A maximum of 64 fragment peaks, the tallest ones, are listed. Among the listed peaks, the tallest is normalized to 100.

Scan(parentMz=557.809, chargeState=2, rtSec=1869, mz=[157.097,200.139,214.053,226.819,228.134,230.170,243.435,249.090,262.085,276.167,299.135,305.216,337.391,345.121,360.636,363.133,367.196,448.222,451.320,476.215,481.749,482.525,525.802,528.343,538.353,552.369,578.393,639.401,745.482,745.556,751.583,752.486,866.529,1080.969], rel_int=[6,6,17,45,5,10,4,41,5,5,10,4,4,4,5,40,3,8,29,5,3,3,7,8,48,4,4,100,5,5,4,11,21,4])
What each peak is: 200.139 [int. NI-CO] | 228.134 [int. NI] | 249.090 [b(2)] | 262.085 [int. M[Oxidation]N] | 299.135 [b(3)-CH4SO] | 305.216 [tag ion] | 345.121 [b(3)-H2O] | 363.133 [b(3)] | 448.222 [a(4)] | 451.320 [y(1)] | 476.215 [b(4)] | 538.353 [y(2)] | 639.401 [y(3)] | 752.486 [y(4)] | 866.529 [y(5)]
Plausible peptides:
* TM[Oxidation]NITSK[TMTpro] (very strong)
Mods: oxidation on M2 and a TMTpro tag on K7
Molecular formula: C40[13C]7H84N10[15N]2O16S
Calculated mass: 1113.6025 Da
Intensity explained: 70%
Observed mass: 1113.603 Da
Order not fixed by the main ion series: T1-M2

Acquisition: Protein digestion was performed with trypsin. Spectra from Orbitrap Fusion Lumos.